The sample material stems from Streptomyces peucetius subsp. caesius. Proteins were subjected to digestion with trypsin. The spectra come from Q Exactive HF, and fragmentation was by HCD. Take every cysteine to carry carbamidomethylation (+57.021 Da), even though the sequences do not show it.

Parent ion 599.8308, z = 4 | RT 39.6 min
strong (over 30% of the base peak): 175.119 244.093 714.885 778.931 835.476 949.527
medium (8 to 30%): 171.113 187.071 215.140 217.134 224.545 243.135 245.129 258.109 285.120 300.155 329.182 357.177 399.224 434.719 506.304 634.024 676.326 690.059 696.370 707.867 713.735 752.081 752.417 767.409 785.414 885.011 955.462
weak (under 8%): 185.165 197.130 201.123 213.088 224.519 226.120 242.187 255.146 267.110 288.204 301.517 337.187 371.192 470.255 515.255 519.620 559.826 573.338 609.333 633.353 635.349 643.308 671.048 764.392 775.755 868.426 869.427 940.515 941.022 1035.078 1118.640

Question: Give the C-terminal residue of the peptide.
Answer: Arginine, written R.

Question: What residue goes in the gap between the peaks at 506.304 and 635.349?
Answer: The residue mass of glutamate (E) is 129.043, which matches the gap of 129.045.

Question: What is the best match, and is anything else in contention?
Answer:
1. AADAGIEVLKPAKPRDEEFLAR [near certain]

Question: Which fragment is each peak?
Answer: int. GI at 171.113, y1 at 175.119, int. AD at 187.071, int. IE-CO at 215.140, int. LK at 242.187, int. IE at 243.135, int. DAG at 244.093, b3 at 258.109, int. GIE at 300.155, int. DAGI at 357.177, int. AGIE at 371.192, int. GIEV at 399.224, y4 at 506.304, y13+++ at 519.620, y16+++ at 633.353, y5 at 635.349, y17+++ at 671.048, y18+++ at 690.059, y19+++ at 713.735, y12++ at 714.885, y20+++ at 752.081, y20+++ M+1 at 752.417, y6 at 764.392, y21+++ at 775.755, y13++ at 778.931, y14++ at 835.476, y15++ at 885.011, y16-H2O++ at 940.515, y16-NH3++ at 941.022, y16++ at 949.527

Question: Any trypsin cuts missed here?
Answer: Number missed: 1, directly after R15.